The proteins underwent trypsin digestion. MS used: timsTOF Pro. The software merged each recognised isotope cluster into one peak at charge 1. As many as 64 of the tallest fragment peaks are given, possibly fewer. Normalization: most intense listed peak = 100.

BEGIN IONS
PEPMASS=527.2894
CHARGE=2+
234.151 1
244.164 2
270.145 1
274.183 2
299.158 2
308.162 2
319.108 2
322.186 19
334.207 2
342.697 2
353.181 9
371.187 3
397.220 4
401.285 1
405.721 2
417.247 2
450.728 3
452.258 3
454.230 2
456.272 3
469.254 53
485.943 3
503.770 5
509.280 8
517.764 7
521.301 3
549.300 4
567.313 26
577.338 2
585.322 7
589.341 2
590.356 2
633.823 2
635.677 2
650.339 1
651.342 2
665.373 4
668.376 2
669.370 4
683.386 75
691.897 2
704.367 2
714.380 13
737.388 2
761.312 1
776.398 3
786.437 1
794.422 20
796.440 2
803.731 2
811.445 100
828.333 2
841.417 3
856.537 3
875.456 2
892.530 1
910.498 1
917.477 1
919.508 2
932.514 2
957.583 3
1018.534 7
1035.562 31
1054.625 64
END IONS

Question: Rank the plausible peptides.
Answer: EIQK(+86.04)FFR
Estimated confidence: 0.90
Other candidates: nothing close

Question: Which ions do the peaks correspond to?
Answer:
y2	322.19
y3	469.25
y4	683.39
y5	811.45
b3	371.19
b4	585.32
y4-H2O	665.37
y5-NH3	794.42
b3-H2O	353.18
b4-H2O	567.31
b5-H2O	714.38